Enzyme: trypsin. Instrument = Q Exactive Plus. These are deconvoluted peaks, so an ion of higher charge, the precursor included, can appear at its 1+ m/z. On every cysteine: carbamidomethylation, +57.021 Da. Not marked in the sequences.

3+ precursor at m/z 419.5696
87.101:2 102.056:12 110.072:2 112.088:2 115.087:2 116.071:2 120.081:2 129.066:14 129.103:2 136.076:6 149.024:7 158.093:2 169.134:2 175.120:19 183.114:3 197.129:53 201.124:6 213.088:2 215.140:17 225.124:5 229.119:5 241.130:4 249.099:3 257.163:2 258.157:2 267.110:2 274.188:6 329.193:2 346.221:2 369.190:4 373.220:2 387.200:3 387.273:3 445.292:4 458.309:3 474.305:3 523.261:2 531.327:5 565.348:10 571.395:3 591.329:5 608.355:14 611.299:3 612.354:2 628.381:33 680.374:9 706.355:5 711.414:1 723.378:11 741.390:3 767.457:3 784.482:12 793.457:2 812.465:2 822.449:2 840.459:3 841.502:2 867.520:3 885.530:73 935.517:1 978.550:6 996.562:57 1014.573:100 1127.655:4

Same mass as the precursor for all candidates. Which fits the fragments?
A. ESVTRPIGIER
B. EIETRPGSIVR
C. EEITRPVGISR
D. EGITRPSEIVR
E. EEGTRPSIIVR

B fits best.

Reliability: very high, 99%
Explained peaks: y9 1014.573 | y8 885.530 | y9-H2O 996.562 | y6 628.381 | y1 175.120 | a2 215.140 | a1 102.056 | y7 784.482 | y2 274.188 | int(SI) 201.124 | b2-H2O 225.124 | y5 531.327 | y10 1127.655 | int(ETR-H2O) 369.190 | int(SI-H2O) 183.114 | y4 474.305 | y8-H2O 867.520 | y3 387.273 | y7-NH3 767.457 | int(ETR) 387.200 | Imm-R-NH3 112.088 | y1-NH3 158.093 | int(TR) 258.157 | y2-NH3 257.163